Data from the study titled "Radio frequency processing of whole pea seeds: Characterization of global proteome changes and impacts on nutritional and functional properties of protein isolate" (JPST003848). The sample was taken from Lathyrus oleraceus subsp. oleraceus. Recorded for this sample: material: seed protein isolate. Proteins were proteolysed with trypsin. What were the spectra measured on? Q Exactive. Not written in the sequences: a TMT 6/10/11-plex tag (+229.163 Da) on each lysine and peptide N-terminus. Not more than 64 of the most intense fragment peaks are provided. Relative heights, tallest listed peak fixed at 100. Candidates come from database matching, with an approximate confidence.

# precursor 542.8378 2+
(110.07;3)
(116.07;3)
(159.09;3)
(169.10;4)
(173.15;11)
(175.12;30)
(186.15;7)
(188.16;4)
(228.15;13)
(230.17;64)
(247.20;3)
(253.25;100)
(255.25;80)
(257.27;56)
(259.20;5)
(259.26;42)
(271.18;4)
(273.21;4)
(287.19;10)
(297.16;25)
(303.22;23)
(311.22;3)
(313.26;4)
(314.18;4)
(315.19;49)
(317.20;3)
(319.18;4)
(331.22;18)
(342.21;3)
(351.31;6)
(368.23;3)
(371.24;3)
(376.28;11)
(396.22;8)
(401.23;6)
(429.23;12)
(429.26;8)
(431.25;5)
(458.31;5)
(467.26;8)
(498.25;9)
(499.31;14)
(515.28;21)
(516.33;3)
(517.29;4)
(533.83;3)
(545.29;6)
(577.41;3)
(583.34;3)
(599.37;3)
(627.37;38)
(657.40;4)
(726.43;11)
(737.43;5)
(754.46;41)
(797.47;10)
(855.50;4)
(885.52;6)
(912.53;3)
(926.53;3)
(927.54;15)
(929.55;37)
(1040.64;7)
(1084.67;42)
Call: TPAQVALR
Confidence: 0.99
Molecular formula: C45[13C]4H86N13[15N]O13
Precursor mass error: +0.7 ppm
Intensity explained: 38%
Backbone bonds with an ion: 7 of 7
Neutral mass: 1083.661 Da
Stretches of unproven order: none
Peak identities: 175.12 y1 +R | 458.31 y4 +VAL | 657.40 y6 +AQ | 754.46 y7 +P | 331.22 b1 +T | 499.31 b3 +PA | 627.37 b4 +Q | 726.43 b5 +V | 797.47 b6 +A | 271.18 y2-NH3 | 342.21 y3-NH3 | 737.43 y7-NH3 | 303.22 a1 | 599.37 a4 | 533.83 p-H2O(2+) | 1084.67 p | 297.16 int. PAQ | 396.22 int. PAQV | 467.26 int. PAQVA | 230.17 whole tag